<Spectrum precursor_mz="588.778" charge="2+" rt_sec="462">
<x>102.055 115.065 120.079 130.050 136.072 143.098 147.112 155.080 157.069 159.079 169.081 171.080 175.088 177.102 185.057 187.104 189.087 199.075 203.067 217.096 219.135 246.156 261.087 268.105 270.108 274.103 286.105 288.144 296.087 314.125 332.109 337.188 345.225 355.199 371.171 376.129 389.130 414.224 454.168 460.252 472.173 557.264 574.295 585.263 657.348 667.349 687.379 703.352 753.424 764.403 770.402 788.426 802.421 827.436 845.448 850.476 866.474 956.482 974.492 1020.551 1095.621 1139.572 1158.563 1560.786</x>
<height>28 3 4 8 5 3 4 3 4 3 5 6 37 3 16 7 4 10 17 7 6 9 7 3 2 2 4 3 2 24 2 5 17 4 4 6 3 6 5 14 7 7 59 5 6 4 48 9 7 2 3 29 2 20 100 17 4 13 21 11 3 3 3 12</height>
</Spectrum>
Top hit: DSEGTINDVAR
Estimated probability: 99%
Also possible: none in contention
Chemical formula: C46H77N15O21
Share of listed intensity explained: 60%
Bonds covered: 8 of 10
Precursor neutral mass: 1175.541 Da
Ion assignments: immonium E 102.055; b2-H2O 185.057; b2 203.067; y2 246.156; internal SEG 274.103; b3 332.109; y3 345.225; b4 389.130; y8-H2O^2 414.224; y4 460.252; b5-H2O 472.173; y5-NH3 557.264; y5 574.295; y6 687.379; y7 788.426; y8-H2O 827.436; y8 845.448; y9-H2O 956.482; y9 974.492

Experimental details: Digestion was done with trypsin.